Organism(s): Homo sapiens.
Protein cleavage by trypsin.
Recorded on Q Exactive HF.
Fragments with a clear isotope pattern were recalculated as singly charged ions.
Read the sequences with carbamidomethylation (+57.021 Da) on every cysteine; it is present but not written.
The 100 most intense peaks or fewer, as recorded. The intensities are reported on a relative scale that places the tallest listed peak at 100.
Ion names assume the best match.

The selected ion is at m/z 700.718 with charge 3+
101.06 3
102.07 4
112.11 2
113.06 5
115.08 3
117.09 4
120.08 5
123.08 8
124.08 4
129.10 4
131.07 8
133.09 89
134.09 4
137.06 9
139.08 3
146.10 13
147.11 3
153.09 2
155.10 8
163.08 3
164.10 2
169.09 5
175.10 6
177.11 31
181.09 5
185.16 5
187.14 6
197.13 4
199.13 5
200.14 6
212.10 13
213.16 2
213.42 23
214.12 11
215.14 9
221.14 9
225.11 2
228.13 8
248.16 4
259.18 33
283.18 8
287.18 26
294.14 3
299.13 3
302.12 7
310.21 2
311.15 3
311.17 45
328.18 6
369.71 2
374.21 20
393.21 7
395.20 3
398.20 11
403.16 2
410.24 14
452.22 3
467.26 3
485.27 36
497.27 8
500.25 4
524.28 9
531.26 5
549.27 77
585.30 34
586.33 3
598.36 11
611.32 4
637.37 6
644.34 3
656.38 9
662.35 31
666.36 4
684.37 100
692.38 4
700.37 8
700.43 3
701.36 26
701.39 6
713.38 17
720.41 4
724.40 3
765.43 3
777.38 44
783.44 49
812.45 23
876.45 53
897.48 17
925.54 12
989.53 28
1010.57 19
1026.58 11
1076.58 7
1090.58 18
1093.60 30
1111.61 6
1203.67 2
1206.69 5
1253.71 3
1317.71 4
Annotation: 147.11 (y1+); 248.16 (y2+); 395.20 (y3+); 452.22 (y4+); 549.27 (y5+); 662.35 (y6+); 777.38 (y7+); 876.45 (y8+); 989.53 (y9+); 1090.58 (y10+); 1203.67 (y11+); 1317.71 (y12+); 287.18 (b2+); 374.21 (b3+); 585.30 (b5+); 684.37 (b6+); 783.44 (b7+); 897.48 (b8+); 1010.57 (b9+); 1111.61 (b10+); 129.10 (y1-H2O+); 485.27 (y5-CH4SO+); 531.26 (y5-H2O+); 598.36 (y6-CH4SO+); 644.34 (y6-H2O+); 713.38 (y7-CH4SO+); 812.45 (y8-CH4SO+); 925.54 (y9-CH4SO+); 1026.58 (y10-CH4SO+); 1253.71 (y12-CH4SO+); 666.36 (b6-H2O+); 765.43 (b7-H2O+); 1093.60 (b10-H2O+); 1206.69 (b11-H2O+); 112.11 (a1+); 259.18 (a2+); 656.38 (a6+); 185.16 (internal LV-CO); 187.14 (internal LT-CO); 197.13 (internal LT-H2O); 200.14 (internal NL-CO); 212.10 (internal PN); 213.16 (internal LV); 214.12 (internal NV); 215.14 (internal LT); 228.13 (internal NL); 299.13 (internal SPN); 302.12 (internal PGM[+15.9949]); 311.17 (internal PNV); 398.20 (internal SPNV); 403.16 (internal PGM[+15.9949]T); 410.24 (internal PNVV); 524.28 (internal PNVVN); 637.37 (internal PNVVNL); 120.08 (F immonium)
Candidates: {"[+26.0157]-IFSPNVVNLTLVDLPGM[+15.9949]TK": "90%"}
Calculated mass: 2099.1337 Da | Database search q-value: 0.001 | Protein's organism: Homo sapiens